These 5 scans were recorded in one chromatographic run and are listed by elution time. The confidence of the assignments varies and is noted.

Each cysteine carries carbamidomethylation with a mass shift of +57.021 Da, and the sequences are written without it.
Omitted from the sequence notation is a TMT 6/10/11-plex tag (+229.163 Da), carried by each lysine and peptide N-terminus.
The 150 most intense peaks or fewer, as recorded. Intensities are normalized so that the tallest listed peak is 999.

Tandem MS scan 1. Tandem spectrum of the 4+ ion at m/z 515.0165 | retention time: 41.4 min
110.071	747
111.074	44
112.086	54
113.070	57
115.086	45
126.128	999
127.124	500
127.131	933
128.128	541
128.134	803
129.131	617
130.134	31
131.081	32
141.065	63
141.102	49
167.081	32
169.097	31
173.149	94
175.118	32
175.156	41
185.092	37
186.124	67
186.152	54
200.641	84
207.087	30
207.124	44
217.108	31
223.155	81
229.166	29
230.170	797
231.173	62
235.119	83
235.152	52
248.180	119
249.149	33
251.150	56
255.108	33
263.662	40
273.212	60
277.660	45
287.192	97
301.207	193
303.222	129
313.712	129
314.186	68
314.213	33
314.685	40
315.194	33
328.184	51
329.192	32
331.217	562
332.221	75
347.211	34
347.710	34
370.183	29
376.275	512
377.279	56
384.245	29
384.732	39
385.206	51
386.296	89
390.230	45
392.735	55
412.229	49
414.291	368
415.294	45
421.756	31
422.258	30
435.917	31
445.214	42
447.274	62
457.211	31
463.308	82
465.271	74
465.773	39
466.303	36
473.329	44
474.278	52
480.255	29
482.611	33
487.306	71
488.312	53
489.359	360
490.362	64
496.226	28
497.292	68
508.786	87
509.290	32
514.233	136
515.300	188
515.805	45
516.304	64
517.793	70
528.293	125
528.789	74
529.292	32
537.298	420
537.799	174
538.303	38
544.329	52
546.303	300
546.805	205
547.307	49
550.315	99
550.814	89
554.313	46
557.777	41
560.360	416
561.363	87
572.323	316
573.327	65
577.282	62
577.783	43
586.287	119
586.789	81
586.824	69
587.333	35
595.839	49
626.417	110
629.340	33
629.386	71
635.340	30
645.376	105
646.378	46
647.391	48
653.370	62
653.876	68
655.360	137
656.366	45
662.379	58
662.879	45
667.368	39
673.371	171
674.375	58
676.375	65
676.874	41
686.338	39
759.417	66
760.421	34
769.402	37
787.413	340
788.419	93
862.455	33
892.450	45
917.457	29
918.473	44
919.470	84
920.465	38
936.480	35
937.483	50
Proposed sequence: no reliable match

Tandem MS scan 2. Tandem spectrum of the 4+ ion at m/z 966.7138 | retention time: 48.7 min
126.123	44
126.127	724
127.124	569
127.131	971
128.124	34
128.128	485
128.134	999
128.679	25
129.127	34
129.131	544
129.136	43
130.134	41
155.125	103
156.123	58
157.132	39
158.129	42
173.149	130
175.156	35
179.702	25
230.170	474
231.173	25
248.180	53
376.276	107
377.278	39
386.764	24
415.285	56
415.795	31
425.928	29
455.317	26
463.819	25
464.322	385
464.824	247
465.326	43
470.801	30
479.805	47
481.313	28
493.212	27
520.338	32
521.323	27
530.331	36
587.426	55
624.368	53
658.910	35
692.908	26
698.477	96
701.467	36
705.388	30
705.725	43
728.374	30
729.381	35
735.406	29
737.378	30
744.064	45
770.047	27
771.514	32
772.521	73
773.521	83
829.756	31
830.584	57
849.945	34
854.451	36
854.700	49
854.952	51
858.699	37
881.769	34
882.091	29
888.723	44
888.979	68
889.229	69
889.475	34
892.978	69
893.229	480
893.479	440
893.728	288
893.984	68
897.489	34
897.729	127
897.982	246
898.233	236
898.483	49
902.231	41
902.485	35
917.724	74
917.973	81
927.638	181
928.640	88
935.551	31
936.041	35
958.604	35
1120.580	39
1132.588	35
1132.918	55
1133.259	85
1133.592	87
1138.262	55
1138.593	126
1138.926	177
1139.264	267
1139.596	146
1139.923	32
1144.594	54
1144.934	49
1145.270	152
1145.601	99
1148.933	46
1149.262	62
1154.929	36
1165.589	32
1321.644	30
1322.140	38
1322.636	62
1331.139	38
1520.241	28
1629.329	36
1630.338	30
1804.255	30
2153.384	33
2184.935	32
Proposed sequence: unknown

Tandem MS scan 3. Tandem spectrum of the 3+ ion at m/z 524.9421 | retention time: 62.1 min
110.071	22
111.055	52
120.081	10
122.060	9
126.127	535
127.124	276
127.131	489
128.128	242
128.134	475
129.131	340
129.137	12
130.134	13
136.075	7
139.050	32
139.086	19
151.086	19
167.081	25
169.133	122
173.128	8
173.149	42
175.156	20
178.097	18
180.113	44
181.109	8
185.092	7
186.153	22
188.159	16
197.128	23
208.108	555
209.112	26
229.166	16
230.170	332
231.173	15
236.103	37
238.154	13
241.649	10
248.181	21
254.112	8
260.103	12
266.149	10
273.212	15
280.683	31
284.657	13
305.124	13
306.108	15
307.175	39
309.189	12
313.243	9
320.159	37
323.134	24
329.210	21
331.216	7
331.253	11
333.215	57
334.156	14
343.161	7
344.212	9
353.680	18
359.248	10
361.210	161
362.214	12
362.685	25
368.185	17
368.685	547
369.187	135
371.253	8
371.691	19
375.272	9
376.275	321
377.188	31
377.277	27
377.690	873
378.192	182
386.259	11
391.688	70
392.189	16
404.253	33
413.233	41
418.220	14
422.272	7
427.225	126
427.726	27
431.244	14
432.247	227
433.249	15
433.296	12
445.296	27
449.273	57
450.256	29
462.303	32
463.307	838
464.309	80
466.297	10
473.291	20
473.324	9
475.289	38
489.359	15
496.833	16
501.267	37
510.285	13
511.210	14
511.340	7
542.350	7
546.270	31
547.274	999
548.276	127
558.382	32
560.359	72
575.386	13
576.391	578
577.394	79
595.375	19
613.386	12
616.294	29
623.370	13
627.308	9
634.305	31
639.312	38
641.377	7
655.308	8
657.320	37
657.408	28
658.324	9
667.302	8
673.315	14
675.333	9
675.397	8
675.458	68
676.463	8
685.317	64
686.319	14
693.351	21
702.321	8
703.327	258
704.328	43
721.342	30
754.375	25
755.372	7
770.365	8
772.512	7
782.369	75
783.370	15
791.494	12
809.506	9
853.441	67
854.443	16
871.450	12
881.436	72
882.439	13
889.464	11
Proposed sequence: no reliable match

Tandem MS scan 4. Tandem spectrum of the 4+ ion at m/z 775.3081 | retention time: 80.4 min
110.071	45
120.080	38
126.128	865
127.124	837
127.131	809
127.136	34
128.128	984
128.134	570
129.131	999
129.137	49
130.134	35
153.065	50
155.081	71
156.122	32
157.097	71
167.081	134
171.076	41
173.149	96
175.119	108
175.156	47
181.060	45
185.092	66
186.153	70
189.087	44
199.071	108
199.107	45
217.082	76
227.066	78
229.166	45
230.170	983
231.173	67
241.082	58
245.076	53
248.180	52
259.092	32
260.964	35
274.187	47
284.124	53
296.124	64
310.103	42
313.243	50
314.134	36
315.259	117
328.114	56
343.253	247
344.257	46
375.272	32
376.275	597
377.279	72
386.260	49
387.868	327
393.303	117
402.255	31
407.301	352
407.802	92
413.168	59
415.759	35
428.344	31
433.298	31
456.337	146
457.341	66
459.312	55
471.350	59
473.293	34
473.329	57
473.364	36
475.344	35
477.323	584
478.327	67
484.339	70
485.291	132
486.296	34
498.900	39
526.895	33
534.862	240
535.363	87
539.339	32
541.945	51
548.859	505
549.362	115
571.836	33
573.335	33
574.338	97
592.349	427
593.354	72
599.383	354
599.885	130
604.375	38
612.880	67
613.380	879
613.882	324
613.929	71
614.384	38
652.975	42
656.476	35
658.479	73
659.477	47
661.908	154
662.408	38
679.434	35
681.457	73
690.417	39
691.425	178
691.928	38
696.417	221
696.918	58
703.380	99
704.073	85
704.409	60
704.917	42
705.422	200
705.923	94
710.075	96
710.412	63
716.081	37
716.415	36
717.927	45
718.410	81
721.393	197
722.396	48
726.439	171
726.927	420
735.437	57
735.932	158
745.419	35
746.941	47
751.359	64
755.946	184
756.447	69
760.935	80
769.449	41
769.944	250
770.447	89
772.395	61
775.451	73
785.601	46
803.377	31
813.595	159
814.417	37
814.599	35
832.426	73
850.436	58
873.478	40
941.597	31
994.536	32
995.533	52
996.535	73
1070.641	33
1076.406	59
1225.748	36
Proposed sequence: not identified

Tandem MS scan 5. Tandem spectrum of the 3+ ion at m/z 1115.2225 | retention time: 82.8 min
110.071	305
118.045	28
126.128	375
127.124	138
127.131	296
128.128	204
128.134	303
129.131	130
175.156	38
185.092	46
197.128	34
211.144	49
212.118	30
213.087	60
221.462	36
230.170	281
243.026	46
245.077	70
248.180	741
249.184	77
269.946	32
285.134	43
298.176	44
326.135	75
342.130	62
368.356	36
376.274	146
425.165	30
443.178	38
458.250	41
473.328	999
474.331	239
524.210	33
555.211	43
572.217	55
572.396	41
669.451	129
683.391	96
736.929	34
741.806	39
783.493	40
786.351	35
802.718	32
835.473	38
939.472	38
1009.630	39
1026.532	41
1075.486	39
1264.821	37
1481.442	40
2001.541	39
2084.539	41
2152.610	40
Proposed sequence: unknown

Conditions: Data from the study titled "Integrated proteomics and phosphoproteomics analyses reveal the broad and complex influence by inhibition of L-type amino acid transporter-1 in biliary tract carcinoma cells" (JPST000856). The material is from Homo sapiens. Peptides were generated by digestion with trypsin. Instrument used: Q Exactive.